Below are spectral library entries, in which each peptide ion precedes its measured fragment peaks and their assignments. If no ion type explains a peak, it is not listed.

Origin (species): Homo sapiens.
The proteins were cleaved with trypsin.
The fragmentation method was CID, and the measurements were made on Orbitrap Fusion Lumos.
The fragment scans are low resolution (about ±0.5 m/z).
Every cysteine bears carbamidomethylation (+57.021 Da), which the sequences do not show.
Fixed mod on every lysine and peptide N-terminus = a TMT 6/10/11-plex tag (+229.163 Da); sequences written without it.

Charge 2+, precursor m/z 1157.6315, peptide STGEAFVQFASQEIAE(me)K
[390.26]=32 [a2] [519.40]=23 [y2] [576.27]=18 [a4] [590.39]=37 [y3] [604.35]=59 [b4]
[605.24]=15 [b4 M+1] [675.36]=65 [b5] [676.26]=28 [b5 M+1] [703.45]=30 [y4] [794.40]=18 [a6]
[822.42]=90 [b6] [823.43]=54 [b6 M+1] [832.51]=24 [y5] [833.45]=14 [y5 M+1] [893.52]=14 [a7]
[921.46]=100 [b7] [922.49]=63 [b7 M+1] [960.62]=16 [y6] [1047.59]=74 [y7] [1048.67]=56 [y7 M+1]
[1049.55]=87 [b8] [1050.50]=72 [b8 M+1] [1118.65]=71 [y8] [1196.71]=48 [b9] [1265.69]=74 [y9]
[1354.67]=19 [b11] [1393.74]=83 [y10] [1465.69]=20 [b12-NH3] [1492.83]=66 [y11] [1493.85]=74 [y11 M+1]
[1611.79]=35 [b13] [1639.90]=28 [y12] [1710.97]=25 [y13] [1724.87]=24 [b14]
Reliability: 0.90